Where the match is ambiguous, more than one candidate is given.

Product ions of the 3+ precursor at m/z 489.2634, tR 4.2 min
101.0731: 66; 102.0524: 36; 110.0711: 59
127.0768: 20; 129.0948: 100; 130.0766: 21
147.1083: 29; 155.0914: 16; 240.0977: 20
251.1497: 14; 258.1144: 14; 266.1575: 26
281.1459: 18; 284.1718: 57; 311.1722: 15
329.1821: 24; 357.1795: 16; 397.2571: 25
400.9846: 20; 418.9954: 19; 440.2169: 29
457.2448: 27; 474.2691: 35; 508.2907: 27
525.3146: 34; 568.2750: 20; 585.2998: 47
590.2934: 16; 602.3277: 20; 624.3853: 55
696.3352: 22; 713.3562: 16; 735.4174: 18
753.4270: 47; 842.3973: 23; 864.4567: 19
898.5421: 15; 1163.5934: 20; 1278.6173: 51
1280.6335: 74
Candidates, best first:
1. KAEQQQEVQIHK, almost certain
Intensity explained: 48%
Precursor neutral mass: 1464.768 Da
Fragment annotation: 284.1718 (y2), 397.2571 (y3), 525.3146 (y4), 624.3853 (y5), 753.4270 (y6), 329.1821 (b3), 457.2448 (b4), 585.2998 (b5), 713.3562 (b6), 357.1795 (b6++), 842.3973 (b7), 508.2907 (y4-NH3), 735.4174 (y6-H2O), 864.4567 (y7-NH3), 311.1722 (b3-H2O), 440.2169 (b4-NH3), 568.2750 (b5-NH3), 696.3352 (b6-NH3), 251.1497 (internal IH), 110.0711 (immonium H)

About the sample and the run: Protease used: trypsin.